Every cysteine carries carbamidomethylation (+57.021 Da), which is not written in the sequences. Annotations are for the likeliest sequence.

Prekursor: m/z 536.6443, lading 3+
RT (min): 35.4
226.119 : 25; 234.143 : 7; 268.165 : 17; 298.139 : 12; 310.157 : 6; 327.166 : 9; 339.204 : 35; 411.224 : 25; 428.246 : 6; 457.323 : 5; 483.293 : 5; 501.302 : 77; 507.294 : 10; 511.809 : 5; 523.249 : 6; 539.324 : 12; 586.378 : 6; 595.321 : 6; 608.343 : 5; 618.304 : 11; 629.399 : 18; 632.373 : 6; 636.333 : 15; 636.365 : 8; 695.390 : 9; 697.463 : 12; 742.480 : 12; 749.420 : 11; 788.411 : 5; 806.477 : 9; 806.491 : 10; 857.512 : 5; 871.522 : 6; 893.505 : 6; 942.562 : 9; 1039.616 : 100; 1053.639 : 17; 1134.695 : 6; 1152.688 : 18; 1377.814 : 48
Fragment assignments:
226.119 internal-PQ
234.143 y2
268.165 internal-PAV
298.139 internal-PAE
310.157 b3-H2O
339.204 internal-PQI
411.224 internal-IPAE
483.293 y5-H2O
501.302 y5
507.294 internal-PQIPA
629.399 y6
632.373 y12-NH3++
636.333 internal-PQIPAE
636.365 internal-PAELKP
742.480 y7
871.522 y8
942.562 y9
1039.616 y10
1134.695 y11-H2O
1152.688 y11
1377.814 y13
Peptide: VMPQIPAELKPAVSK
Probability correct: 99%
PTMs: none
Molecular formula: C73H126N18O20S
Theoretical neutral mass: 1606.9116 Da
Bonds covered: 9 of 14
Protein's organism: Caulobacter vibrioides
Measured neutral mass: 1606.911 Da

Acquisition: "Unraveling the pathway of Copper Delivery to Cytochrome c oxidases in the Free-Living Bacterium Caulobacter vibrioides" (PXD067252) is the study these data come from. This sample is of Caulobacter vibrioides NA1000 origin. Sample conditions: strain: NA1000; material: whole cells. Digest: trypsin. The mass spectrometer used for acquisition was timsTOF Pro.